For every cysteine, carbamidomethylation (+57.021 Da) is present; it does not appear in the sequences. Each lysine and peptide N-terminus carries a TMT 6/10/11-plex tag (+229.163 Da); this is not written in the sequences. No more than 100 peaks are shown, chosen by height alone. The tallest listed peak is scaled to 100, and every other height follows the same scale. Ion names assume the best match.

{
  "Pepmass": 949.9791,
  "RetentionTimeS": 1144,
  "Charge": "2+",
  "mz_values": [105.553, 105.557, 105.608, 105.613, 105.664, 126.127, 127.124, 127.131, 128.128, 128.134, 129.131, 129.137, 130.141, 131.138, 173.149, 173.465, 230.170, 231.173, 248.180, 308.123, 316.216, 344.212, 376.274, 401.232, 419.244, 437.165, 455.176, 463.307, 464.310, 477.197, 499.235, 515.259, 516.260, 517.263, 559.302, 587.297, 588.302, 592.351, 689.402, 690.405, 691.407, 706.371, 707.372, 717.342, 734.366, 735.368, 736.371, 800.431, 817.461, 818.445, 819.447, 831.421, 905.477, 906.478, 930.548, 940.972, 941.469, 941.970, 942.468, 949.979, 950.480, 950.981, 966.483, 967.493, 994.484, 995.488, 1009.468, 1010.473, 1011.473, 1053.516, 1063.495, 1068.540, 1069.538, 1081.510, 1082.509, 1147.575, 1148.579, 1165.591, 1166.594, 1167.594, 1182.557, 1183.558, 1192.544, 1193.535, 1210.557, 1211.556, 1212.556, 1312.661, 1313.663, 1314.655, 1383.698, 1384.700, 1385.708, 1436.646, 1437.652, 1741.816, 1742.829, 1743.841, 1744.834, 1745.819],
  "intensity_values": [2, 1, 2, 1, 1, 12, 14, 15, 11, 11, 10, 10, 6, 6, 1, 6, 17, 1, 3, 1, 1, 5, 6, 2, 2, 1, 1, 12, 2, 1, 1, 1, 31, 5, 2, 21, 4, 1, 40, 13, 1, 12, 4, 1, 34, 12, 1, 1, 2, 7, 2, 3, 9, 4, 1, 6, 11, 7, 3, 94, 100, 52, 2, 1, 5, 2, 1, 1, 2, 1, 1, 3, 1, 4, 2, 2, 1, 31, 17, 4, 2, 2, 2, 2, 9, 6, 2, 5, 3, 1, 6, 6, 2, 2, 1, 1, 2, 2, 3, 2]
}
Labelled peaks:
376.27,y1
463.31,y2
592.35,y3
689.40,y4
818.45,y5
905.48,y6
1068.54,y7
1165.59,y8
1312.66,y9
1383.70,y10
344.21,b1
401.23,b2
516.26,b3
587.30,b4
734.37,b5
831.42,b6
994.48,b7
1081.51,b8
1210.56,b9
1436.65,b11
800.43,y5-18
1147.58,y8-18
499.24,b3-17
717.34,b5-17
1063.50,b8-18
1192.54,b9-18
1193.54,b9-17
316.22,a1
559.30,a4
706.37,a5
966.48,a7
1053.52,a8
1182.56,a9
940.97,precursor-18^2
941.47,precursor-17^2
949.98,precursor^2
477.20,PYSE internal
230.17,whole tag
126.13,reporter
127.12,reporter
127.13,reporter
128.13,reporter
128.13,reporter
129.13,reporter
129.14,reporter
130.14,reporter
131.14,reporter
231.17,whole tag isotope
464.31,y2 isotope
517.26,b3 isotope
588.30,b4 isotope
690.41,y4 isotope
691.41,y4 2nd isotope
707.37,a5 isotope
735.37,b5 isotope
736.37,b5 2nd isotope
819.45,y5 isotope
906.48,y6 isotope
941.97,precursor-17^2 isotope
942.47,precursor-17^2 2nd isotope
950.48,precursor^2 isotope
950.98,precursor^2 2nd isotope
967.49,a7 isotope
995.49,b7 isotope
1069.54,y7 isotope
1082.51,b8 isotope
1148.58,y8-18 isotope
1166.59,y8 isotope
1167.59,y8 2nd isotope
1183.56,a9 isotope
1211.56,b9 isotope
1212.56,b9 2nd isotope
1313.66,y9 isotope
1314.66,y9 2nd isotope
1384.70,y10 isotope
1385.71,y10 2nd isotope
1437.65,b11 isotope
First choice: NGDAFPYSEPESK, very high, 99%
Mods: only the fixed ones
Calculated monoisotopic mass: 1897.9464 Da
Mass error: -1.4 ppm
Explained intensity: 95%
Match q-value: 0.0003
Source protein: leucine--tRNA ligase (CTHT_0015400, G0S1Z5)
Organism: Chaetomium thermophilum
Neutral mass: 1897.944 Da
Residues whose order the peaks leave open: none

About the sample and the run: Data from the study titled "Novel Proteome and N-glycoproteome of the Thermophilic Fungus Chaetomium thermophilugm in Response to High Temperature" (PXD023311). Species: Thermochaetoides thermophila. Recorded for this sample: strain: CGMCC 3.17990; material: mycelium; medium: CCM medium; time: 3 days growth; temperature: 30, 50 and 55 °C mixed in one TMT set; fraction: 6. Cleaved with trypsin. Tandem mass spectra were obtained on Q Exactive Plus by means of HCD fragmentation.